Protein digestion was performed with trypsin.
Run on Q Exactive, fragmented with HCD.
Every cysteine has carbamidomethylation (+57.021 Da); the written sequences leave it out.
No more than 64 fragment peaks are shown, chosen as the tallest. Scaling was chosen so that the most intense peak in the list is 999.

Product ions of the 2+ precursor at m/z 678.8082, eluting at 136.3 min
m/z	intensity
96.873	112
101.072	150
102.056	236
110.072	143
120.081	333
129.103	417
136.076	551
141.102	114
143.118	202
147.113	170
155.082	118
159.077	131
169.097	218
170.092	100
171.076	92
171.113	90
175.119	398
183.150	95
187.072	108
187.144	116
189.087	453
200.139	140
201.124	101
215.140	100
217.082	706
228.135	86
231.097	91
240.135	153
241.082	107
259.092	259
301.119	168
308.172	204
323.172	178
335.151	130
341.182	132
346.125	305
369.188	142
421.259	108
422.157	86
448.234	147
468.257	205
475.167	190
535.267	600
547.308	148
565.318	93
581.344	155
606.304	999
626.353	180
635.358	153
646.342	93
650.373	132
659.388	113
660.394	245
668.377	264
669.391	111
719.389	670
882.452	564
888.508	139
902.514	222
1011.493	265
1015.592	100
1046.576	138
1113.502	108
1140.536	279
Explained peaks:
ion	m/z
y1 +R	175.119
y2 +C	335.151
y3 +L	448.234
y4 +S	535.267
y5 +A	606.304
y6 +L	719.389
y7 +Y	882.452
y8 +E	1011.493
y9 +E	1140.536
b2 +SE	217.082
b3 +E	346.125
b4 +E	475.167
a2	189.087
internal AS	159.077
internal SL	201.124
internal EE-CO	231.097
internal EE-H2O	241.082
internal EE	259.092
internal EEY	422.157
Imm-E	102.056
Imm-Y	136.076
Match: SEEEYLASLCR
Conf.: high, 99%
Modifications: only the fixed ones
Chemical formula: C56H89N15O22S
Calculated monoisotopic mass: 1355.6027 Da
Error: -0.7 ppm
Measured neutral mass: 1355.602 Da
Residues whose order the peaks leave open: S1-E2